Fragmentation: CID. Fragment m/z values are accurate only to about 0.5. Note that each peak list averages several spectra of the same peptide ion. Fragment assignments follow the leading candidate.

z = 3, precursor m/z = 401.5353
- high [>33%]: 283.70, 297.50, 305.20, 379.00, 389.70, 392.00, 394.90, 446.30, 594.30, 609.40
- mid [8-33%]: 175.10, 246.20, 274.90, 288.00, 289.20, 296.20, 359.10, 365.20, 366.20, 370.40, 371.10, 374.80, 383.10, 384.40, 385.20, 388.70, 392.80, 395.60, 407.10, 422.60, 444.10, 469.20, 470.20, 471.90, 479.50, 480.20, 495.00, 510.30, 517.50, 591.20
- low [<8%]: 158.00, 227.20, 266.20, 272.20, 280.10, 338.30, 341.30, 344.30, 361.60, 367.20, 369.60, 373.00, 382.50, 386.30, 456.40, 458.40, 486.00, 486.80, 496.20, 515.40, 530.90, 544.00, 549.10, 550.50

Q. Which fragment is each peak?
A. 175.10 -> y1, 246.20 -> y2, 446.30 -> y4, 609.40 -> y5, 594.30 -> b6, 297.50 -> b6^2, 379.00 -> b7^2, 479.50 -> b9^2, 341.30 -> y3-18, 305.20 -> y5^2 or b3-18, 395.60 -> precursor-18^3

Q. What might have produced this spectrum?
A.
1) GHQDGVYSLAR: secure, 99%

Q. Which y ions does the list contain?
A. y1, y2, y4 and y5.

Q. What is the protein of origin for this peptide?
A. Protein sof1 (sof1, O74340), residues 62 to 72.

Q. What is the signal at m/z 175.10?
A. Ion y1 is the peak at m/z 175.10: the last residue (R), charge 1+.